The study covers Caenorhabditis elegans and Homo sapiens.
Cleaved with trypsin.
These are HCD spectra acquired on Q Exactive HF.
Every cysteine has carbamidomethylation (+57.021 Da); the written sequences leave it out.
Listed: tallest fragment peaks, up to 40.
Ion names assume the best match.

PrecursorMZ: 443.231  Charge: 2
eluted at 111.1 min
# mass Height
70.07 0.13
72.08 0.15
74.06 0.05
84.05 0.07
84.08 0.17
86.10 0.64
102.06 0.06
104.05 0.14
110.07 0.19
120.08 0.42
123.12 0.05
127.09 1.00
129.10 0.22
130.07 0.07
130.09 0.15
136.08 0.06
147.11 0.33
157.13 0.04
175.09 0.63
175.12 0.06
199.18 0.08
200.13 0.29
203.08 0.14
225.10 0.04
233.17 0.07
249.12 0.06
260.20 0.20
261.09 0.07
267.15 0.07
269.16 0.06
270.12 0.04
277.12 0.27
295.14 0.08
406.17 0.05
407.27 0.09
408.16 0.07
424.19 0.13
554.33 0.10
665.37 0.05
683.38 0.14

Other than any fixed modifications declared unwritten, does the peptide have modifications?
No modifications to list.

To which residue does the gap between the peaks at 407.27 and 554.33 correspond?
It works out to 147.06, which fits phenylalanine (F) (residue mass 147.07).

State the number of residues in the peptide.
7 amino acid residues.

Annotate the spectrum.
m/z 84.05: immonium E-H2O
m/z 84.08: immonium K-NH3
m/z 86.10: immonium L/I
m/z 102.06: immonium E
m/z 104.05: immonium M
m/z 120.08: immonium F
m/z 129.10: y1-H2O
m/z 130.09: y1-NH3
m/z 147.11: y1
m/z 175.09: a2
m/z 203.08: b2
m/z 249.12: internal EF-CO
m/z 260.20: y2
m/z 261.09: internal ME
m/z 267.15: internal FF-CO
m/z 269.16: y4-NH3(2+)
m/z 277.12: internal EF
m/z 295.14: internal FF
m/z 406.17: internal EFF-H2O
m/z 407.27: y3
m/z 408.16: internal MEF
m/z 424.19: internal EFF
m/z 554.33: y4
m/z 665.37: y5-H2O
m/z 683.38: y5

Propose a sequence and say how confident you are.
AMEFFIK (0.99)